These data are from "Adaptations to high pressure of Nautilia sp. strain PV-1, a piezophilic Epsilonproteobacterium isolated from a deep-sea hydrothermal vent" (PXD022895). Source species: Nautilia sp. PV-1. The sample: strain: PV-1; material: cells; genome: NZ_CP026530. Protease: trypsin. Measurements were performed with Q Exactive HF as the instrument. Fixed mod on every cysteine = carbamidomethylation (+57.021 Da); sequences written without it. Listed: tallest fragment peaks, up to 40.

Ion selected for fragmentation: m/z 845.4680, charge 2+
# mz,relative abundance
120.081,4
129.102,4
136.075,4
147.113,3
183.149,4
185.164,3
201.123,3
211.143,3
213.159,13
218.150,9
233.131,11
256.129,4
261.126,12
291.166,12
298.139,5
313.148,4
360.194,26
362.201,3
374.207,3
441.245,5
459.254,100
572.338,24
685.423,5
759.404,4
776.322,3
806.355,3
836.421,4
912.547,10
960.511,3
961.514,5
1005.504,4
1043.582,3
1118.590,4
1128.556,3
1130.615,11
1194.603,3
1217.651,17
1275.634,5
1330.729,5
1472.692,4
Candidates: {"VLM[Oxidation]LSSMNILLPASGK": 0.99}
Modified residues: oxidation on M3; Theoretical neutral mass: 1688.9205 Da; Precursor mass error: +0.6 ppm; Matched intensity: 83%; Bonds covered: 12 of 15; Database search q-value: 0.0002; Measured neutral mass: 1688.921 Da; Residues whose order the peaks leave open: V1-L2, N8-I9, S14-G15
Interpreted peaks: {"y5": 459.254, "b3": 360.194, "y6": 572.338, "y12": 1217.651, "b2": 213.159, "int LM[Oxidation]": 261.126, "y3": 291.166, "y11": 1130.615, "int LM[Oxidation]-28": 233.131, "y9": 912.547, "y7": 685.423, "y13": 1330.729, "y5-18": 441.245, "y1-18": 129.102, "b9": 1005.504, "int LP-28": 183.149, "int PASG": 313.148, "int PAS": 256.129, "b10": 1118.590, "int LS": 201.123, "int LM[Oxidation]L": 374.207, "y10": 1043.582, "int LP": 211.143, "y4": 362.201, "a2": 185.164, "y1": 147.113}